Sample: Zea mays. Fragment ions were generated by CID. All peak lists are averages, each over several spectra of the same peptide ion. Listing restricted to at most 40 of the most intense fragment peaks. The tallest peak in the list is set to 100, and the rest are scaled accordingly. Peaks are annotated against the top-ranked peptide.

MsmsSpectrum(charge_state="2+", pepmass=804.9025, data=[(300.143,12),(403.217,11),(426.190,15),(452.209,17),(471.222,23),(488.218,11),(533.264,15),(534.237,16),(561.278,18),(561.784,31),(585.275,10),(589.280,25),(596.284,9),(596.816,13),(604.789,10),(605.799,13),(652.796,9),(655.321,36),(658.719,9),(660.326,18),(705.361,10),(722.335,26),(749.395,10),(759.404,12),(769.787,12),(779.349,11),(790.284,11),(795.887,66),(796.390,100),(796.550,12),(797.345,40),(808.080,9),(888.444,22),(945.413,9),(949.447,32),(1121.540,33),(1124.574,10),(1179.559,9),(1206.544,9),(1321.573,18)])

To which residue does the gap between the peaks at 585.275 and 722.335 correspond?
The observed gap, 137.060, agrees with the residue mass of histidine (H), 137.059.

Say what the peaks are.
{"403.217": "y3", "589.280": "y5", "660.326": "y6", "759.404": "y7", "1121.540": "y11", "561.278": "y11++", "604.789": "y12++", "655.321": "y13++", "300.143": "b3", "488.218": "b5", "585.275": "b6", "722.335": "b7", "779.349": "b8", "949.447": "b10", "1206.544": "b13", "1321.573": "b14", "596.284": "y12-NH3++", "795.887": "p-H2O++", "796.390": "p-NH3++", "533.264": "int. PHGAVA"}

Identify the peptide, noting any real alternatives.
EAVTSPHGAVAADDLR (99%)

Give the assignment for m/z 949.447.
For m/z 949.447, the assignment is b10: the first 10 residues (EAVTSPHGAV), charge 1+.

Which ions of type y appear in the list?
y3, y5, y6, y7, y11, y12 and y13.

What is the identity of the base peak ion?
Identity of m/z 796.390: p-NH3++ - the whole peptide after loss of ammonia.

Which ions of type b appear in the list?
b3, b5, b6, b7, b8, b10, b13 and b14.